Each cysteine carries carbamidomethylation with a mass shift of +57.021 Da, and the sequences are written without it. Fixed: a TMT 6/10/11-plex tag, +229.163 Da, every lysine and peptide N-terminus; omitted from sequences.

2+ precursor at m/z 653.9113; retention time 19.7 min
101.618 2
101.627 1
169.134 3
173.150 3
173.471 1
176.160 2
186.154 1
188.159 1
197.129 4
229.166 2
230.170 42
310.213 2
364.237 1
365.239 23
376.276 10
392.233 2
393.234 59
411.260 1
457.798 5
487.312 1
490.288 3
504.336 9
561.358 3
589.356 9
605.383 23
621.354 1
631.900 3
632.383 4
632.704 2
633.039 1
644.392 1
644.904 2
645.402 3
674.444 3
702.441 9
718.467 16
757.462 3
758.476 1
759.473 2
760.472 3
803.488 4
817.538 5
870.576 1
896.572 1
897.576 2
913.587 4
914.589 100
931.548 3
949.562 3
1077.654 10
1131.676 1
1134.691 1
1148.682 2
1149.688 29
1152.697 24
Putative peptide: YPVITQK 99%
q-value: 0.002; Observed mass: 1305.808 Da
Fragment assignments: internal PV-CO 169.134, internal PV 197.129, tag ion 230.170, internal PVI 310.213, a1 365.239, y1 376.276, b1 393.234, internal PVIT 411.260, y6 2+ 457.798, y2-NH3 487.312, b2 490.288, y2 504.336, a3 561.358, b3 589.356, y3 605.383, parent-H2O 2+ 644.904, parent-NH3 2+ 645.402, a4 674.444, b4 702.441, y4 718.467, b5 803.488, y5 817.538, y6-H2O 896.572, y6-H2O M+1 897.576, y6 914.589, b6 931.548

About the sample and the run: The sample comes from Chlamydomonas reinhardtii. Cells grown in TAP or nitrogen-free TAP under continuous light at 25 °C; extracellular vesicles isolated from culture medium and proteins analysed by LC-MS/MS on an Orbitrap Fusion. Recorded for this sample: material: extracellular vesicles from culture medium. The peptides result from digestion with trypsin. Mass spectrometer Orbitrap Fusion, fragmentation HCD.